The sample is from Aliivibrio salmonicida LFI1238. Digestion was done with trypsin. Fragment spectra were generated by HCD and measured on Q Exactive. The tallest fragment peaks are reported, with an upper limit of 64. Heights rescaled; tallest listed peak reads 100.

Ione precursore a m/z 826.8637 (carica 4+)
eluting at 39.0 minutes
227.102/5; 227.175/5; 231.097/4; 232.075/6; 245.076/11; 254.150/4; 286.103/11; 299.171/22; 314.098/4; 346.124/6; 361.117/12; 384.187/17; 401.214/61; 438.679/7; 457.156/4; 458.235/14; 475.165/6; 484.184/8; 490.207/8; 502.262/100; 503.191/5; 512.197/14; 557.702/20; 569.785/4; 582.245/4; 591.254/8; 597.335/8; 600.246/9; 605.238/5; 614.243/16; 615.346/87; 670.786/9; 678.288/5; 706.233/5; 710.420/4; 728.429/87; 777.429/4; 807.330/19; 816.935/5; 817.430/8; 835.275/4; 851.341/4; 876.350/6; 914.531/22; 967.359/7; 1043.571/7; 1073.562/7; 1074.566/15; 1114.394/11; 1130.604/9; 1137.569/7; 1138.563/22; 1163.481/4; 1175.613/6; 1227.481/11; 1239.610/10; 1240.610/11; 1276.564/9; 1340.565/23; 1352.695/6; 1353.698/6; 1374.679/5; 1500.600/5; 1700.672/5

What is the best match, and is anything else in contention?
M(ox)RGETSEC(cam)M(ox)LLC(cam)AETEDESESVLLTPER (firm)

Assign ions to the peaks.
y4+ 502.262; y5+ 615.346; y6+ 728.429; y3+ 401.214; b11+ 1340.565; y8+ 914.531; y5-H2O++ 299.171; b9++ 557.702; b7+ 807.330; y3-NH3+ 384.187; b10++ 614.243; int. C(cam)AE 361.117; b10+ 1227.481; b9+ 1114.394; int. ED 245.076; y10+ 1130.604; b11++ 670.786; b11-CH4SO+ 1276.564; b8++ 484.184; y5-H2O+ 597.335; b4+ 490.207; b5+ 591.254; b8+ 967.359; y9+ 1043.571; int. C(cam)A 232.075; int. ETED 475.165; int. TED 346.124; b6+ 678.288; b10-H2O++ 605.238; b12+ 1500.600; int. LL 227.175; b14+ 1700.672; int. PE 227.102; y12+ 1374.679; int. ET 231.097; y6-H2O+ 710.420; b10-CH4SO+ 1163.481